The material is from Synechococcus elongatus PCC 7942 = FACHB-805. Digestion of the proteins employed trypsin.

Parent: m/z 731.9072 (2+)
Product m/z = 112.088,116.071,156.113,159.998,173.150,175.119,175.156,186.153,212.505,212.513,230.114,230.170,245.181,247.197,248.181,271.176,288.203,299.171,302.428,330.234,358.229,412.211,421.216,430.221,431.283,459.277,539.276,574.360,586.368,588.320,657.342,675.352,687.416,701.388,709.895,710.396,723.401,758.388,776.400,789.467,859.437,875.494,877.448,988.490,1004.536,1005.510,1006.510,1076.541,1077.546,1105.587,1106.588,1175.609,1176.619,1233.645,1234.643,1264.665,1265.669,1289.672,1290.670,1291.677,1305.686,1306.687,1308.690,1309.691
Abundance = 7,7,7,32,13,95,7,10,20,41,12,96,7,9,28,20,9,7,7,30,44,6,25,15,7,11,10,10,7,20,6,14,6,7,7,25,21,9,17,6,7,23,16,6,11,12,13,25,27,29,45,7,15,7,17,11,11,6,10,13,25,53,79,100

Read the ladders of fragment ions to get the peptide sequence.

The 2+ precursor ion, m/z 731.9072, has neutral mass 1461.800 Da.

Reading the y ions from the C-terminus, with water plus a proton (19.018) as the start:
y1 175.119: +156.101 = R
y2 288.203: +113.084 = L/I
y? 586.368: +298.165 = an open gap
y? 687.416: +101.048 = T
y? 875.494: +188.078 = perhaps G + M, or S + T (order unknown)
y? 1004.536: +129.042 = E
y? 1105.587: +101.051 = T
Delta (MH+ - last y): 357.22 = Q with the terminal +229.16

b series from the N-terminal end, starting value H+ (1.007):
b1 358.229: +357.222 = Q with the terminal +229.16
b2 459.277: +101.048 = T
b3 588.320: +129.043 = E
b4 675.352: +87.032 = S
b5 776.400: +101.048 = T
b6 877.448: +101.048 = T
b7 1005.510: +128.062 = Q
b8 1076.541: +71.031 = A
b9 1175.609: +99.068 = V
Subtract the last b ion from the whole peptide (MH+, less water): 269.19 = perhaps L/I + R (order unknown)

Peptide matched to the spectrum: (tmt)-QTESTTQAVIR, computed mass 1461.799 Da. Note that the steps do not separate L from I.

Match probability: 0.99
Fragment assignments:
175.119	y1+
288.203	y2+
586.368	y5+
687.416	y6+
875.494	y8+
1004.536	y9+
1105.587	y10+
358.229	b1+
459.277	b2+
588.320	b3+
675.352	b4+
776.400	b5+
877.448	b6+
1005.510	b7+
1076.541	b8+
1175.609	b9+
271.176	y2-NH3+
657.342	b4-H2O+
758.388	b5-H2O+
859.437	b6-H2O+
330.234	a1+
431.283	a2+
723.401	prec-NH3++
299.171	internal QAV
112.088	immonium R-NH3
230.170	intact tag
1006.510	b7+ 13C
1077.546	b8+ 13C